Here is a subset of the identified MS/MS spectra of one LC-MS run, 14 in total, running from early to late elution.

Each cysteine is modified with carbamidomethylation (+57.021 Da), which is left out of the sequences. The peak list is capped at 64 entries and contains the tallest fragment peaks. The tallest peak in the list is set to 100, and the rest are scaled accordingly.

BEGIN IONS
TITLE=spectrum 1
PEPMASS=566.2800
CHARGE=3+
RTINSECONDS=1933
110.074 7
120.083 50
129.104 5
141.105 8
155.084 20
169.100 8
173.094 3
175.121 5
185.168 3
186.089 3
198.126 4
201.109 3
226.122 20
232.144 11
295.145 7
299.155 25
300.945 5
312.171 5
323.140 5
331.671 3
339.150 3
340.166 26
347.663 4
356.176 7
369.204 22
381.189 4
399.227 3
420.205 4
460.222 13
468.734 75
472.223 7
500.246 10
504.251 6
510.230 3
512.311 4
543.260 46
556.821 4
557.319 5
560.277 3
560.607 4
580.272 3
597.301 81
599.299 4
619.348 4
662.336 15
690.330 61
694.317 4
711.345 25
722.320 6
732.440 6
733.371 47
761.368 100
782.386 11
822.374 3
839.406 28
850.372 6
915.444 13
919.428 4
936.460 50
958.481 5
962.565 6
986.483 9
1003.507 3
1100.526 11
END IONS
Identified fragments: imm(H) 110.07; imm(F) 120.08; int AP-CO 141.11; int PG 155.08; int AP 169.10; y1 175.12; int AN 186.09; int APG 226.12; y2 232.14; y5(2+) 299.16; int PGAN 340.17; y6-NH3(2+) 347.66; y6(2+) 356.18; y3 369.20; b7(2+) 381.19; y8(2+) 420.21; y9-NH3(2+) 460.22; y9(2+) 468.73; b4 472.22; y4 500.25; y10(2+) 504.25; b5 543.26; parent-H2O(3+) 560.28; parent-NH3(3+) 560.61; y5-NH3 580.27; y5 597.30; b12(2+) 599.30; a6 662.34; b6 690.33; y6-NH3 694.32; y6 711.35; a7 733.37; b7 761.37; y7 782.39; y8-NH3 822.37; y8 839.41; b9 915.44; y9-NH3 919.43; y9 936.46; a10 958.48; b10 986.48; b11 1100.53
Possible identities:
  REGEAFAPGANPMHGR (confidence 0.99)
Calculated monoisotopic mass: 1695.7900 Da
Explained intensity: 90%
Stretches of unproven order: R1-E4

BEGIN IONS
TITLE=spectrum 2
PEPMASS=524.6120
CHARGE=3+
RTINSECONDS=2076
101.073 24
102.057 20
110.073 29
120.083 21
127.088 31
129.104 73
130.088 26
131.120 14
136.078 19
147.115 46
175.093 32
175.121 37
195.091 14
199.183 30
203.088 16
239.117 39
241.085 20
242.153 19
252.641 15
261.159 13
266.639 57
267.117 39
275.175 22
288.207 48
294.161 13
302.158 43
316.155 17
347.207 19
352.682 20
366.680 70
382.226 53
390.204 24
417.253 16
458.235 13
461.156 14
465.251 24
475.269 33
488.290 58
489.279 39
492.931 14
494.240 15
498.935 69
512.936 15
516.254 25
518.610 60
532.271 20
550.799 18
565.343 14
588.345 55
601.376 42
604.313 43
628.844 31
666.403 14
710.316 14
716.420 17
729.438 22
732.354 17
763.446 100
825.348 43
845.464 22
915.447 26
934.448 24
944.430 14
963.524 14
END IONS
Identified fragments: a1 101.07; imm(E) 102.06; y1 175.12; b2-NH3 241.09; y2 288.21; y3 417.25; y4 488.29; parent-H2O(3+) 518.61; y5 601.38; y6 729.44
Possible identities:
  QEEEKAQQLAEIR (confidence 0.99)
Calculated monoisotopic mass: 1570.7951 Da
Explained intensity: 18%
Stretches of unproven order: Q1-Q7

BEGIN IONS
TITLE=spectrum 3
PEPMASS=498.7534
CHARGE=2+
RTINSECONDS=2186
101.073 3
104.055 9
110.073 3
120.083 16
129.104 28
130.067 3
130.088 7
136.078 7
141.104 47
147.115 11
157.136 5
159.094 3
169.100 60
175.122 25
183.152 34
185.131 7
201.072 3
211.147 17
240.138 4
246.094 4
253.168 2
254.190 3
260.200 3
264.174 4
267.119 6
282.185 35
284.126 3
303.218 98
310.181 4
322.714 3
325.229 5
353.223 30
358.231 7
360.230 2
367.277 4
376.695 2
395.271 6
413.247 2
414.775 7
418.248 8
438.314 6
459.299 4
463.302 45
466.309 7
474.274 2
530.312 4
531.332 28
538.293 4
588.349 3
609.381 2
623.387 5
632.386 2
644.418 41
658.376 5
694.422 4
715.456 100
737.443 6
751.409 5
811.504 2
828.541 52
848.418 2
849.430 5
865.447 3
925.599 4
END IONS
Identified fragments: imm(M) 104.06; y1-H2O 129.10; y1-NH3 130.09; imm(Y) 136.08; y1 147.12; b2 246.09; y3 360.23; y4 459.30; y5 588.35; y6 751.41; y7-NH3 848.42; y7 865.45
Possible identities:
  MNYEVNVK (confidence 0.90)
Calculated monoisotopic mass: 995.4746 Da
Explained intensity: 10%
Stretches of unproven order: N6-V7

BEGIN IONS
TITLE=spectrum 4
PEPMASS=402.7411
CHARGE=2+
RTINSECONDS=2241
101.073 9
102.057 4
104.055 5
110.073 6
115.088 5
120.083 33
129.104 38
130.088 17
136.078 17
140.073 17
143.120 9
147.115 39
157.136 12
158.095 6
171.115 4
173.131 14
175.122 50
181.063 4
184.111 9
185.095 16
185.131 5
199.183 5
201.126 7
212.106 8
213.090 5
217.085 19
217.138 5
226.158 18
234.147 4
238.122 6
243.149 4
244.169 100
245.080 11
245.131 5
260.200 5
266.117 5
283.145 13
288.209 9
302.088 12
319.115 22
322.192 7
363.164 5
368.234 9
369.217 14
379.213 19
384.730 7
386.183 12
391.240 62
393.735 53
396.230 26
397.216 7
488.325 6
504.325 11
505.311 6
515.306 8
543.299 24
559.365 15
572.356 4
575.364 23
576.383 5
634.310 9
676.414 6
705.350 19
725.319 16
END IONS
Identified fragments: a1 101.07; imm(F) 120.08; y1-H2O 129.10; y1-NH3 130.09; y1 147.12; int AI-CO 157.14; int AI 185.13; b2-H2O 212.11; b2-NH3 213.09; int FP-CO 217.14; y2-H2O 226.16; y2 244.17; int FP 245.13; b3-H2O 283.15; y3 391.24; parent-H2O(2+) 393.74; b4-H2O 396.23; b4-NH3 397.22; y4 504.33; b5-H2O 543.30; y5 575.36; y6 676.41
Possible identities:
  QTAIFPK (confidence 0.99)
Calculated monoisotopic mass: 803.4541 Da
Explained intensity: 54%
Stretches of unproven order: none

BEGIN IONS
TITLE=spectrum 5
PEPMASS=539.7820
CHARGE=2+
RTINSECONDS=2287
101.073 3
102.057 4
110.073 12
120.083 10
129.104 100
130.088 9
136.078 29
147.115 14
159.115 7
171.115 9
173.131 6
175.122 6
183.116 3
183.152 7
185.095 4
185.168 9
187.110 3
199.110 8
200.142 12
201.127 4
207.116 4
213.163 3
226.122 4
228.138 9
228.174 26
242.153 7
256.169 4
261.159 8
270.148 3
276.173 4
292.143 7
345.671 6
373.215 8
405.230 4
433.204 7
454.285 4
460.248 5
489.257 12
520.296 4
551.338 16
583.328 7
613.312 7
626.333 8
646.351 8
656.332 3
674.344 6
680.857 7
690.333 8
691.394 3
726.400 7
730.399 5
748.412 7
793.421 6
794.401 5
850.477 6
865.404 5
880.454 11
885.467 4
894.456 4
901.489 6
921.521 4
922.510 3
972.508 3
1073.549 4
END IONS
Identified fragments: imm(E) 102.06; imm(F) 120.08; y1-H2O 129.10; y1-NH3 130.09; y1 147.12; a2 171.12; b2 199.11; y3 373.22; y4 460.25; y9(2+) 489.26; y6 646.35; y7 793.42; y8 880.45
Possible identities:
  TPSFSVSPEK (confidence 0.99)
Calculated monoisotopic mass: 1077.5342 Da
Explained intensity: 38%
Stretches of unproven order: S5-V6, P8-E9
Apparently also in the isolation window: TRPVEFQAPGVM[Oxidation]DR/3 at m/z 540.28, with y1 175.12; b4 454.29; b5 583.33; y6 690.33; b6 730.40

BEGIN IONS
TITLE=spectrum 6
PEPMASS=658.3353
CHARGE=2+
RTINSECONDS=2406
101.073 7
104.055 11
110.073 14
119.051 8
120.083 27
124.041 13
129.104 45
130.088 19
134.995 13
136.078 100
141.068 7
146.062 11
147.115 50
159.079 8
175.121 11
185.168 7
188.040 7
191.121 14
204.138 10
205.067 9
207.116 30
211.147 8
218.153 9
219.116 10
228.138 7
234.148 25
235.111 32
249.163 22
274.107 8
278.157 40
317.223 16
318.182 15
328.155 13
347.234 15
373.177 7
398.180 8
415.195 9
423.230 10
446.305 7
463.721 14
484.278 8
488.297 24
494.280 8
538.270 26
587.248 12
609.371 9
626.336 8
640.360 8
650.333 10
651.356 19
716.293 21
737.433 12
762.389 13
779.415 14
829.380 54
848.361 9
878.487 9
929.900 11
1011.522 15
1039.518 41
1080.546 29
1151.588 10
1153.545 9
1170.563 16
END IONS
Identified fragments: imm(Q) 101.07; imm(M) 104.06; y1-H2O 129.10; y1-NH3 130.09; imm(Y) 136.08; b2-CH4SO 141.07; y1 147.12; b2 205.07; y2 234.15; y3 347.23; y4 446.31; y5 609.37; parent-CH4SO(2+) 626.34; y6 737.43
Possible identities:
  GM[Oxidation]M[Oxidation]NIQYVISK (confidence 0.99)
Calculated monoisotopic mass: 1314.6312 Da
Explained intensity: 30%
Stretches of unproven order: G1-M2, M3-I5
Apparently also in the isolation window: REEGDELPIMK/2 at m/z 658.84, with y2 278.16; y4 488.30; b5 587.25; b6 716.29; b7 829.38; b9 1039.52; b10 1170.56

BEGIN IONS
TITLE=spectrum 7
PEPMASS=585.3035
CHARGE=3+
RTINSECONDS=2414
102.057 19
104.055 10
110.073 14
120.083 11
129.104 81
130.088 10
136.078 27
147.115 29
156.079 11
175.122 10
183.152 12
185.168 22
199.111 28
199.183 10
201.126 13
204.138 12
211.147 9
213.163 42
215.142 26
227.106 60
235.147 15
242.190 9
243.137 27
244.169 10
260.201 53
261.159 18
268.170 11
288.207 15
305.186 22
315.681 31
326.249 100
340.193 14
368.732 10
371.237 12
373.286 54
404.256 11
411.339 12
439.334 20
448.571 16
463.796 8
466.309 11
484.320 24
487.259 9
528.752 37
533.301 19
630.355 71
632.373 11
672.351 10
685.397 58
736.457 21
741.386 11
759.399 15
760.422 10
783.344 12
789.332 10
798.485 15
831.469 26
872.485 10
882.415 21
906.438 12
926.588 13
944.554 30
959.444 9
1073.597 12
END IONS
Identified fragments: imm(E) 102.06; imm(M) 104.06; y1-H2O 129.10; y1-NH3 130.09; imm(Y) 136.08; y1 147.12; y2 204.14; y3 305.19; y6(2+) 315.68; int LEP 340.19; y4 404.26; y5 533.30; y6 630.36; y7-H2O 741.39; y7 759.40; b7 783.34; y8 872.49; b8 882.42
Possible identities:
  MTYKGDSVLEPEVTGK (confidence 0.99)
Calculated monoisotopic mass: 1752.8604 Da
Explained intensity: 30%
Stretches of unproven order: M1-S7

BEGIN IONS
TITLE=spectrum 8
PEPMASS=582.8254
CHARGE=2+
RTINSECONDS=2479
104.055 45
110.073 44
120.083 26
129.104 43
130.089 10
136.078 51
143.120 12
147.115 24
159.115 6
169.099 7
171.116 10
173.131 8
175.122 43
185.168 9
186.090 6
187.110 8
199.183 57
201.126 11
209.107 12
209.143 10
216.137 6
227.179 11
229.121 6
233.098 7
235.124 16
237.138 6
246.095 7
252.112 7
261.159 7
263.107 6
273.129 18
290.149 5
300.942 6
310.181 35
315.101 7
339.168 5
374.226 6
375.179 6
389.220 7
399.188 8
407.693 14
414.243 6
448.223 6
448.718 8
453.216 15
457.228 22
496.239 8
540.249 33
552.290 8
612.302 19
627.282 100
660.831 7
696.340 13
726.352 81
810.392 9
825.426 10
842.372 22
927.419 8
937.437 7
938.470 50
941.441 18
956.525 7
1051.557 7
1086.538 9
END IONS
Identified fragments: y1-H2O 129.10; y1-NH3 130.09; imm(Y) 136.08; y1 147.12; y2-NH3 187.11; a2 199.18; b2 227.18; y3 261.16; y4 389.22; y5 552.29; y9 938.47; y10 1051.56
Possible identities:
  IIGTDLYQGGK (confidence 0.99)
Calculated monoisotopic mass: 1163.6186 Da
Explained intensity: 26%
Stretches of unproven order: G3-L6

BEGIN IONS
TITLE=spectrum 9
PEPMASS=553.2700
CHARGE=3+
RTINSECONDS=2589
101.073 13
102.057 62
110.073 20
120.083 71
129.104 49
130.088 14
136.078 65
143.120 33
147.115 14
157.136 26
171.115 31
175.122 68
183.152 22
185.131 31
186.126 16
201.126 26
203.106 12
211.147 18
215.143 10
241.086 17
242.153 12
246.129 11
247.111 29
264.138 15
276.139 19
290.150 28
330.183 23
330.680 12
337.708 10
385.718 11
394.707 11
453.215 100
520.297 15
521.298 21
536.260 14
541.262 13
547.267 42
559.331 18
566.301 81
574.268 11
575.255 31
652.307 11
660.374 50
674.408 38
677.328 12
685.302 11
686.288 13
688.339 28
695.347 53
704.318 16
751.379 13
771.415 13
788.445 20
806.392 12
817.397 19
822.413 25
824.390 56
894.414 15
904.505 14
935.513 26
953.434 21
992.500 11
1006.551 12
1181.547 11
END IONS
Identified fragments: a1 101.07; imm(E) 102.06; imm(Y) 136.08; y1 175.12; a2 264.14; y2 290.15; y3 453.22; parent-H2O(3+) 547.27; y4 566.30; b5-H2O 574.27; b5-NH3 575.26; y5-H2O 677.33; b6-NH3 688.34; y5 695.35; y6 824.39; y7 953.43; y9 1181.55
Possible identities:
  QYGKDIEEELYDR (confidence 0.99)
Calculated monoisotopic mass: 1656.7631 Da
Explained intensity: 42%
Stretches of unproven order: Q1-K4, D5-I6
Apparently also in the isolation window: VAFQTGDIVR/2 at m/z 553.31, with b2 171.12; y5 559.33; y6 660.37; y8 935.51; y9 1006.55

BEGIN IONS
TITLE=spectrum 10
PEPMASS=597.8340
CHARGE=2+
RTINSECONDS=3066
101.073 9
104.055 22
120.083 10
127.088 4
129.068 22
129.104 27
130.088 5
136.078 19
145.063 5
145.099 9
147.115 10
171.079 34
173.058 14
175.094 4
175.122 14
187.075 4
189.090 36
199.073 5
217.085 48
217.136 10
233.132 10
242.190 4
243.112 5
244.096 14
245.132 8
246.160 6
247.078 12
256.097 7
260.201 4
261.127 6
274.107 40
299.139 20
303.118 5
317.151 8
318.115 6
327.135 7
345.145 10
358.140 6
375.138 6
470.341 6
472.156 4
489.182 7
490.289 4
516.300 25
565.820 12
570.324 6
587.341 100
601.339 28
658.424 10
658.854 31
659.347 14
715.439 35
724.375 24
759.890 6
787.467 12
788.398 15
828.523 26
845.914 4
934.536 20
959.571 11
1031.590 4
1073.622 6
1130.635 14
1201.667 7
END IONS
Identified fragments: imm(F) 120.08; y1-H2O 129.10; y1-NH3 130.09; imm(Y) 136.08; y1 147.12; a2 233.13; y2-H2O 242.19; y2 260.20; b2 261.13; y4 470.34; y9(2+) 516.30; y6 658.42; y7 787.47; y8 934.54; y9 1031.59
Possible identities:
  YPFETSPLIK (confidence 0.99)
Calculated monoisotopic mass: 1193.6332 Da
Explained intensity: 18%
Stretches of unproven order: T5-S6, P7-L8
Apparently also in the isolation window: TDGAMDAGNMLKPMLAR/3 at m/z 597.97, with y1 175.12; b2 217.09; y2 246.16; b3 274.11; b4 345.15; y4 490.29; y5 587.34; y6 715.44; y7 828.52; y8 959.57; y10 1130.64; y11 1201.67

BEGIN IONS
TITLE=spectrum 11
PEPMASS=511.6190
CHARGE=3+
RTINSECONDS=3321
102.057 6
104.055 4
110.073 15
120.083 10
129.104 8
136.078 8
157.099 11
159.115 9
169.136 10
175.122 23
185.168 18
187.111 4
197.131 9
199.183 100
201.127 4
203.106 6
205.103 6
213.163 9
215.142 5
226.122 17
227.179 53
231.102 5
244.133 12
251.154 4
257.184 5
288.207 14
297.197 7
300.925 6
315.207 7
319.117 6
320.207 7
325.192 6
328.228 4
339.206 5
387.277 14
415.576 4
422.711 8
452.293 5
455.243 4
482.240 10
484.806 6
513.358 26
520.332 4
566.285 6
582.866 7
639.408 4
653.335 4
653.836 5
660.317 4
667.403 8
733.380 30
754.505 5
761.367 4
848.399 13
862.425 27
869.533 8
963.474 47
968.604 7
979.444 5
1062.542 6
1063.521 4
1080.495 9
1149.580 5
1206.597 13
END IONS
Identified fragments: imm(M) 104.06; imm(H) 110.07; imm(F) 120.08; y1-H2O 129.10; a2 199.18; b2 227.18; int LLT 328.23; y11(2+) 653.84; y5 660.32; y6 761.37; y7 848.40; y8 979.44; y9 1080.50
Possible identities:
  ILLLTMSTFDNHK (confidence 0.99)
Calculated monoisotopic mass: 1531.8069 Da
Explained intensity: 32%
Stretches of unproven order: F9-K13

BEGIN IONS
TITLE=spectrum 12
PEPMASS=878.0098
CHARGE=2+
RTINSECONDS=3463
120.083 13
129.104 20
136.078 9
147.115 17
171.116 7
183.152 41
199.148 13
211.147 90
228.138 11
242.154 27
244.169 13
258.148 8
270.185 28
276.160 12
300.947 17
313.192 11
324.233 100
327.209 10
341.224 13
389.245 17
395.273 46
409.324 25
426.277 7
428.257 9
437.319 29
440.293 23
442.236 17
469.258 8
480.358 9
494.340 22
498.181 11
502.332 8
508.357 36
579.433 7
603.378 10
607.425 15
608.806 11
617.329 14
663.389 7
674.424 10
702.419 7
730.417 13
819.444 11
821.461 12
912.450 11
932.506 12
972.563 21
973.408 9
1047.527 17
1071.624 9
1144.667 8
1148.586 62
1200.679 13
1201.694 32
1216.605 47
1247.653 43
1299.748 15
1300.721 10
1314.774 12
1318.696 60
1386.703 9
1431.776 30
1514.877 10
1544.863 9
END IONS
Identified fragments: y1-H2O 129.10; y1 147.12; int AV 171.12; a2 183.15; b2 211.15; y2-H2O 258.15; y2 276.16; b3 324.23; y3 389.25; int PIIA 395.27; a4 409.32; b4 437.32; a5 480.36; int PIIAV 494.34; y4 502.33; b5 508.36; a6 579.43; y5 603.38; b6 607.43; y6 674.42; y15(2+) 821.46; y8 932.51; y9 1047.53; y10 1148.59; y11 1247.65; y12 1318.70; y13 1431.78; y14 1544.86
Possible identities:
  LPIIAVTDEEATIIEK (confidence 0.99)
Calculated monoisotopic mass: 1753.9713 Da
Explained intensity: 60%
Stretches of unproven order: none
Apparently also in the isolation window: LQAEIGGTLLSNIEVAK/2 at m/z 878.51, with b2 242.15; b3 313.19; b4 442.24; y11 1144.67; y12 1201.69; y13 1314.77

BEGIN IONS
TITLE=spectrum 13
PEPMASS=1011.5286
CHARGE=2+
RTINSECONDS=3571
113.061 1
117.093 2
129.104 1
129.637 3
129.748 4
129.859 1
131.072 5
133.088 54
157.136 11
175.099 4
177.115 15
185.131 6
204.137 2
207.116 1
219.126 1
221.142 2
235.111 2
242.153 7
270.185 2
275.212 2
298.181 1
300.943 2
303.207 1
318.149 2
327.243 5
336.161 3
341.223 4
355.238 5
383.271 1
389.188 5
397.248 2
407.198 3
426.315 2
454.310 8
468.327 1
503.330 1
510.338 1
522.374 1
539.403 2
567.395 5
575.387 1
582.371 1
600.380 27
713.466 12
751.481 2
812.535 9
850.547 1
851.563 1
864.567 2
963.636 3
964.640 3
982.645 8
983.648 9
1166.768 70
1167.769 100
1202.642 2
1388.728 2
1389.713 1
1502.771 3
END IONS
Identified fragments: y1-H2O 129.10; a2 207.12; b2 235.11; y2 275.21; b3-H2O 318.15; b3 336.16; b4-H2O 389.19; b4 407.20; y4 503.33; y10 1202.64; y11 1388.73; y12 1502.77
Possible identities:
  AYTAINWNEIEDVLDKK (confidence 0.90)
Calculated monoisotopic mass: 2021.0106 Da
Explained intensity: 6%
Stretches of unproven order: A1-Y2, N8-V13, L14-D15

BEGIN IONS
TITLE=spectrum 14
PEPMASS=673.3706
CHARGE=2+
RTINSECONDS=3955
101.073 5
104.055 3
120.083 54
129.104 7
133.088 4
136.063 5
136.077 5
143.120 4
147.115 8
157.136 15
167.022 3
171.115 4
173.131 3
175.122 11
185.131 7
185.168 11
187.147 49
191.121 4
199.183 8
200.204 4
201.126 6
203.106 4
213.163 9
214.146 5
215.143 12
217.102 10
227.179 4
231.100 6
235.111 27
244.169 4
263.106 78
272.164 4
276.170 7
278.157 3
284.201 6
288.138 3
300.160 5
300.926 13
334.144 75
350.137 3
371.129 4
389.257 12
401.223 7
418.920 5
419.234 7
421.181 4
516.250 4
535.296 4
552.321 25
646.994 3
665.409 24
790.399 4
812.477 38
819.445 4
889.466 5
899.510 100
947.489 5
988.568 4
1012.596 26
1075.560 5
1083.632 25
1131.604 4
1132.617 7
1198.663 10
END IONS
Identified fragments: imm(F) 120.08; imm(Y) 136.08; int AL-CO 157.14; int LS-CO 173.13; y1 175.12; int AL 185.13; int LT-CO 187.15; int LS 201.13; int LT 215.14; a2 235.11; b2 263.11; int ALS 272.16; y2 276.17; int DAL 300.16; b3 334.14; y3 389.26; int ALSF 419.23; b5-H2O 516.25; y4-NH3 535.30; y4 552.32; y5 665.41; y6 812.48; y7 899.51; y8 1012.60; y9 1083.63; y10 1198.66
Possible identities:
  FDALSFLYLTR (confidence 0.99)
Calculated monoisotopic mass: 1344.7078 Da
Explained intensity: 76%
Stretches of unproven order: none

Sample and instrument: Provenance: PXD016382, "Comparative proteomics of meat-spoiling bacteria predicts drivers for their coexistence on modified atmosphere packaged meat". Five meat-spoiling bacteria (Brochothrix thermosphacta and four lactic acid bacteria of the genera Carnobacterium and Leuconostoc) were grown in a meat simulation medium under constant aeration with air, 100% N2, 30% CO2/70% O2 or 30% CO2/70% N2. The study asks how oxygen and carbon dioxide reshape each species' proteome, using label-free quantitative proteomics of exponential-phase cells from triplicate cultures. Experimental condition: material: bacterial cells; medium: meat simulation medium; time: exponential growth phase. The proteins were cleaved with trypsin. The peptide ions were fragmented by HCD; the mass spectrometer was Q Exactive HF-X.